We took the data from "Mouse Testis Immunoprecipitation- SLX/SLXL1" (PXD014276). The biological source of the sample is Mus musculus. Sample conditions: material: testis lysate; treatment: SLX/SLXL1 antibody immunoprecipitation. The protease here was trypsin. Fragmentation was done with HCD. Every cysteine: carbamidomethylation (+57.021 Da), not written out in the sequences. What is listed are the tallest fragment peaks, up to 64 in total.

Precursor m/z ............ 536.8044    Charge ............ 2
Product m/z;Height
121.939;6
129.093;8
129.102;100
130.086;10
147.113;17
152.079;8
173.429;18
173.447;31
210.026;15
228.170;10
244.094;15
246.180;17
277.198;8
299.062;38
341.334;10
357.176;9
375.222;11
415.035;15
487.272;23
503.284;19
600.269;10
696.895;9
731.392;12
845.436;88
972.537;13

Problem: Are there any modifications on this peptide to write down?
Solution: Negative.

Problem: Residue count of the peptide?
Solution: The peptide has 9 residues.

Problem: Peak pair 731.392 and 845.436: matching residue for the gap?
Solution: Here the gap is 114.044, a match for asparagine (N) with its residue mass of 114.043.

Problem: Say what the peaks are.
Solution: [(147.113, "y1"), (246.180, "y2"), (375.222, "y3"), (503.284, "y4"), (731.392, "y6"), (845.436, "y7"), (487.272, "y8++"), (228.170, "b2"), (129.102, "y1-H2O"), (130.086, "y1-NH3"), (357.176, "int EVQ")]

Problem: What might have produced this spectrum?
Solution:
1. VKNEVQEVK (99%)

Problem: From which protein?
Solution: Dynein axonemal heavy chain 8 (Dnah8, Q91XQ0), residues 3360 to 3368.